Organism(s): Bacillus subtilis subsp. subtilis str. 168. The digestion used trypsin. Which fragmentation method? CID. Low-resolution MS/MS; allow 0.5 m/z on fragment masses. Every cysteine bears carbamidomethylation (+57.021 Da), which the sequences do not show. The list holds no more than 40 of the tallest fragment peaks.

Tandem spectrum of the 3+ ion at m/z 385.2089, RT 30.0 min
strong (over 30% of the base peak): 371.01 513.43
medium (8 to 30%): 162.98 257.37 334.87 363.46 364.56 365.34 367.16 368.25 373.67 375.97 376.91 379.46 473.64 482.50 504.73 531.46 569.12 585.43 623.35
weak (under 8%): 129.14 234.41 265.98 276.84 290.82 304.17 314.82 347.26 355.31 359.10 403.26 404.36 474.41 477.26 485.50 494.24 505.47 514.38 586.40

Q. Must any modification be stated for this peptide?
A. Yes, it has carbamylation on the N-terminus.

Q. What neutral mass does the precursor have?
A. First m/z − 1.00728, then × 3: 1152.605 Da.

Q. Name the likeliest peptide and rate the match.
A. [Carbamyl]-FRFEQQKK (very likely, 85%); alternatively anything else (long shot, 15%)

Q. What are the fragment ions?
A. 403.26 y3, 531.46 y4, 404.36 y6 2+, 482.50 y7 2+, 347.26 b2, 494.24 b3, 623.35 b4, 504.73 b7 2+, 477.26 b3-NH3, 367.16 b5-H2O 2+, 162.98 a1, 379.46 parent-H2O 3+

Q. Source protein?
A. Translation initiation factor IF-3 (infC, P55872), residues 66 to 73.